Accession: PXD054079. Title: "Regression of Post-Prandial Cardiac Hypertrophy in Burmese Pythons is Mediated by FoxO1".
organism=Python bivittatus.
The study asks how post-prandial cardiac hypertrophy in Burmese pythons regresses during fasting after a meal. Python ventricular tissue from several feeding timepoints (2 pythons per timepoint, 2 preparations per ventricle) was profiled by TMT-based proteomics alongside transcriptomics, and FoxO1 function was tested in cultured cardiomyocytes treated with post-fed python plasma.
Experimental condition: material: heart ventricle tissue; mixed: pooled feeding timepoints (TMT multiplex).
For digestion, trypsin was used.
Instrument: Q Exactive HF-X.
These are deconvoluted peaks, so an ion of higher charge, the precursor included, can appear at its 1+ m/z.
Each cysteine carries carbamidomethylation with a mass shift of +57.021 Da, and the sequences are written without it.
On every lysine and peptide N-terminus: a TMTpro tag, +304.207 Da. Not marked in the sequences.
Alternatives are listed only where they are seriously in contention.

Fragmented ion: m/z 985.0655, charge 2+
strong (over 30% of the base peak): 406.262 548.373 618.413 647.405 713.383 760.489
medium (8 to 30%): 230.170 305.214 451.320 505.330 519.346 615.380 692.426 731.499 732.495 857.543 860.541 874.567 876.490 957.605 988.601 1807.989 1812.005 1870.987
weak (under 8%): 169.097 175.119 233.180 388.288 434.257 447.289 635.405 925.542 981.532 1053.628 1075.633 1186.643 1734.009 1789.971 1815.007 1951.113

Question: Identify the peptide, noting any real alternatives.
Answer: {"TVIIEQSW[+15.9949]GSPK": "90%"}

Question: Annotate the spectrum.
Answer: y(1) at 451.320 | y(2) at 548.373 | y(3) at 635.405 | y(4) at 692.426 | y(6) at 981.532 | b(1) at 406.262 | b(2) at 505.330 | b(3) at 618.413 | b(4) at 731.499 | b(5) at 860.541 | b(6) at 988.601 | b(7) at 1075.633 | y(5)-H2O at 876.490 | intact tag at 305.214

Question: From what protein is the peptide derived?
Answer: 60 kDa heat shock protein, mitochondrial (HSPD1, A0A9F2RBB2), residues 61 to 72.

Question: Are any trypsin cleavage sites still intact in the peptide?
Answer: Count: 0.